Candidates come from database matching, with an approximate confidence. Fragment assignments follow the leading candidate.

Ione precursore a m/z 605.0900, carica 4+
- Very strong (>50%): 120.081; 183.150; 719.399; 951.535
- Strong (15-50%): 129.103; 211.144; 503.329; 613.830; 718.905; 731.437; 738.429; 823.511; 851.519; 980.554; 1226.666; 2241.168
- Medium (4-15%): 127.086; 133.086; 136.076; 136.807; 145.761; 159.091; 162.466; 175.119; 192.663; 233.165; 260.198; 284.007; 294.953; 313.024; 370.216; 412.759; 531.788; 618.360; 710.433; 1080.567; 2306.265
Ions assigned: 175.119 = y1 +R, 503.329 = y4 +SLK, 618.360 = y5 +D, 731.437 = y6 +I, 951.535 = y8 +GY, 1226.666 = y10 +FQ, 613.830 = y10²⁺, 718.905 = y12²⁺ +PI, 738.429 = b7, 851.519 = b8 +L, 980.554 = b9 +E, 531.788 = y9-NH3²⁺, 129.103 = a2, 710.433 = a7, 183.150 = PI-CO internal, 211.144 = PI internal, 120.081 = imm. F, 136.076 = imm. Y
Likeliest peptide: VGTRPINLEPIFQGYIDSLKR as its M+1 isotope
Match probability: 90%
Close rivals: none
Modified residues: none
Backbone bonds with an ion: 9 of 20
Source protein: Keratin, type II cytoskeletal 2 epidermal (KRT2, P35908)

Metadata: The sample was sourced from Homo sapiens. Peptides were fragmented with HCD.